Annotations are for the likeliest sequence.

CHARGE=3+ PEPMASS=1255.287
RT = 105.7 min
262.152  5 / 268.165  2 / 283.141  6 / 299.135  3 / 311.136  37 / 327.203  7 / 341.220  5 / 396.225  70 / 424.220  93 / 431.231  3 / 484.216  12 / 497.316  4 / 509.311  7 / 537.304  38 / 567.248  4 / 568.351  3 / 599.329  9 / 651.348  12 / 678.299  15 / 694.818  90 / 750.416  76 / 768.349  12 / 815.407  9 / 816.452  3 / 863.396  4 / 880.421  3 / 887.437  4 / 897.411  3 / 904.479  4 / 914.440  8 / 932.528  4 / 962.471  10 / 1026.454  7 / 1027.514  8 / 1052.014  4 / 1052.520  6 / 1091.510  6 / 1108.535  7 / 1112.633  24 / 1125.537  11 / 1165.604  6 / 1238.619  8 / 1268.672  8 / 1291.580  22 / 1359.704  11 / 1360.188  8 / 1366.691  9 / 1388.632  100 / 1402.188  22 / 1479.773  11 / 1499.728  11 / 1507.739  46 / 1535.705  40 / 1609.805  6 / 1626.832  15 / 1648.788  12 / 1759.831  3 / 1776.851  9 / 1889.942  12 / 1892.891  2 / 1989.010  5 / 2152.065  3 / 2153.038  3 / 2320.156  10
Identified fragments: y2 +SR 262.152 | y5 +SHL 599.329 | y7 +SE 815.407 | y8 +F 962.471 | y9 +E 1091.510 | y11 +PC 1291.580 | y12 +P 1388.632 | y12++ 694.818 | y13 +F 1535.705 | y13++ 768.349 | y14 +I 1648.788 | y15 +Q 1776.851 | y16 +L 1889.942 | y17 +V 1989.010 | y18 +Y 2152.065 | y20 +PA 2320.156 | y25++ 1402.188 | y27++ +PN 1507.739 | b4 311.136 | b5 +I 424.220 | b6 +I 537.304 | b7 +N 651.348 | b8 +V 750.416 | y15-NH3 1759.831 | y15-NH3++ 880.421 | a4 283.141 | a5 396.225 | a6 509.311 | internal INV 327.203 | internal IIN 341.220 | internal PAYV 431.231 | internal PGSNQ 484.216
Rank 1: [-17.0265]-QAAGIINVPNPGSNQPAYVLQIFPPCEFSESHLSR
Certainty: confident, 99%
Modifications: cyclisation to pyroglutamate on the N-terminus; Monoisotopic mass: 3762.8464 Da; Matched intensity: 78%; Bonds covered: 20 of 34; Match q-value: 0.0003; Source protein: Msx2-interacting protein (Spen, Q62504); Taxon: Mus musculus; Precursor neutral mass: 3762.839 Da; Order taken from the database: Q1-G4, P9-N10, P11-Q15, P16-A17, P25-C26, S29-E30, S31-L33, S34-R35

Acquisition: The sample under study is from Mus musculus. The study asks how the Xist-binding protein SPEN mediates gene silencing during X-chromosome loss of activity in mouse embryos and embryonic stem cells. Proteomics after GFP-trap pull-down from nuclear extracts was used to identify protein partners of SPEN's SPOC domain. Recorded for this sample: material: nuclear extract; extract: GFP-trap immunoprecipitate. The proteins had been digested by trypsin. Acquisition details: instrument Q Exactive HF-X, fragmentation HCD.